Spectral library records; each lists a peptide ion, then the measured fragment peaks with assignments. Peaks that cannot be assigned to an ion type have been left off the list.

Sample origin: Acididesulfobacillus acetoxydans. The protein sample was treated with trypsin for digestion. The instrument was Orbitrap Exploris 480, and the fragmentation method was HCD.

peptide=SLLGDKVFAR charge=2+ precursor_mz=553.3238
792.440 ... 100 [y7]
173.130 ... 88 [a2]
453.266 ... 83 [y8 2+]
905.523 ... 78 [y8]
201.124 ... 62 [b2]
175.120 ... 59 [y1]
120.081 ... 51 [immonium F]
620.393 ... 32 [y5]
396.722 ... 29 [y7 2+]
492.293 ... 26 [y4]
246.158 ... 23 [y2]
735.419 ... 20 [y6]
509.805 ... 15 [y9 2+]
393.228 ... 14 [y3]
Estimated probability: 99%